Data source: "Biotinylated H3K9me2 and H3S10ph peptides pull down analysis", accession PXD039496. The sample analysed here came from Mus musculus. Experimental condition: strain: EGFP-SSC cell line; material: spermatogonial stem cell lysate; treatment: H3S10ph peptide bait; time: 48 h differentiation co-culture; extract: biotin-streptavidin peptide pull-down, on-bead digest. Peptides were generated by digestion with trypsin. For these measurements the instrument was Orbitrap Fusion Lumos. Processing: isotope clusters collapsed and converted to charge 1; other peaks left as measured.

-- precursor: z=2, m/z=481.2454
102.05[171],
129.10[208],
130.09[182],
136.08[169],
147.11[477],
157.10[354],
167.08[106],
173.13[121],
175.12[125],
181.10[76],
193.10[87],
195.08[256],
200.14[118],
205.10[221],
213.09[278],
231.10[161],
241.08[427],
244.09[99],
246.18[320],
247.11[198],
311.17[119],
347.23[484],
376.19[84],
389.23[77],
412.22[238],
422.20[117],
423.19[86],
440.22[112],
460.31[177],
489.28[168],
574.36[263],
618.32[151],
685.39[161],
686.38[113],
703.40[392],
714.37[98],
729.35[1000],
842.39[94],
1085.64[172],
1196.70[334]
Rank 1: EEENLTVK (0.99)
PTMs: none; Monoisotopic mass: 960.4764 Da; Precursor error: -0.1 ppm; Share of listed intensity explained: 40%; Backbone bonds with an ion: 6 of 7; Observed mass: 960.476 Da
Assignments:
- 102.05: a1
- 129.10: y1-H2O
- 130.09: y1-NH3
- 147.11: y1
- 231.10: a2
- 241.08: b2-H2O
- 246.18: y2
- 347.23: y3
- 460.31: y4
- 574.36: y5
- 685.39: y6-H2O
- 703.40: y6